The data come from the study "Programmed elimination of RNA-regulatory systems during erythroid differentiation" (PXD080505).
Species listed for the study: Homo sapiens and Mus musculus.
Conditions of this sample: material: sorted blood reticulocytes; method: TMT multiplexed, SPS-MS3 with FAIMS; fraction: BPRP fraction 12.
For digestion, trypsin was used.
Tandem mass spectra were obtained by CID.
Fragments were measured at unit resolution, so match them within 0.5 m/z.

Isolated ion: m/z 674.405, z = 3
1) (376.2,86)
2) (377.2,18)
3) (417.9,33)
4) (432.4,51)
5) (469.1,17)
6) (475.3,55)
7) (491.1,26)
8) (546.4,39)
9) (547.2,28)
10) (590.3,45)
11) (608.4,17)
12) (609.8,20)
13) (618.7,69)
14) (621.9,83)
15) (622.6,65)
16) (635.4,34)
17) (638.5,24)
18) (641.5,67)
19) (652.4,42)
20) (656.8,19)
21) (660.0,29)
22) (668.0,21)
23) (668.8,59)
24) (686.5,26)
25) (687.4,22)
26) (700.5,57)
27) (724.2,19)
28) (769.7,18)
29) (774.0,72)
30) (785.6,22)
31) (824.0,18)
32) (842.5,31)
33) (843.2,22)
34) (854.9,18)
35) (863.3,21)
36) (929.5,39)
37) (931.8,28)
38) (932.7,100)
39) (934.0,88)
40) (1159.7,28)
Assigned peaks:
| m/z | ion |
|---|---|
| 376.2 | y1 +K(tmt) |
| 475.3 | y2 +V |
| 785.6 | y4 +YF |
| 842.5 | y5 +G |
| 929.5 | y6 +S |
| 432.4 | b3^2+ +(tmt)-K(tmt)YI |
| 590.3 | b6^2+ +TQS |
| 618.7 | b7^2+ +G |
| 700.5 | b8^2+ +Y |
| 774.0 | b9^2+ +F |
| 824.0 | b10^2+ +V |
| 609.8 | b7-18^2+ |
| 668.8 | prec-18^3+ |
| 377.2 | y1 M+1 |
Hits:
  (tmt)-K(tmt)YITQSGYFVK(tmt), very high, 99%
Modifications: a TMT 6/10/11-plex tag on the N-terminus, a TMT 6/10/11-plex tag on K1 and a TMT 6/10/11-plex tag on K11
Formula: C88[13C]12H156N17[15N]3O23
Share of listed intensity explained: 41%
Bonds covered: 7 of 10
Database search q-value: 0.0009
From protein: ADP-ribosylhydrolase ARH1 (Adprh, P54923)
Protein positions: 209-219
Taxon: Mus musculus
Observed mass: 2020.193 Da